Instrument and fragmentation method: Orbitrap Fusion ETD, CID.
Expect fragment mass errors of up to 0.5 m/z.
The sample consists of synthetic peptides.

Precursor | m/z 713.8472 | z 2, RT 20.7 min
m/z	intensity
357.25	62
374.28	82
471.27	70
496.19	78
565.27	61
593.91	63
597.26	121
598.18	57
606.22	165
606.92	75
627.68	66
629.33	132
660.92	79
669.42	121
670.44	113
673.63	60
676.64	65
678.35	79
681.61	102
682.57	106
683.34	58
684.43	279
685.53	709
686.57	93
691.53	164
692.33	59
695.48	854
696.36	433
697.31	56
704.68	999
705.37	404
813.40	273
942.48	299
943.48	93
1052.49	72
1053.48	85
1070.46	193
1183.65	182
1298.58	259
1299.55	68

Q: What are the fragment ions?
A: {"496.19": "y4", "684.43": "y6 +ST", "813.40": "y7 +E", "942.48": "y8 +E", "1070.46": "y9 +Q", "1183.65": "y10 +I", "1298.58": "y11 +D", "357.25": "b3 +KDI", "1052.49": "y9-H2O", "1053.48": "y9-NH3", "597.26": "y5 or b5-NH3", "704.68": "parent-H2O^2", "943.48": "y8 isotope", "1299.55": "y11 isotope"}

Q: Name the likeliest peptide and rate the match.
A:
1) KDIQEESTFSSR, probability 99%

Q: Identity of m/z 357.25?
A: The peak at m/z 357.25 is the ion b3, which here means the first 3 residues (KDI), charge 1+.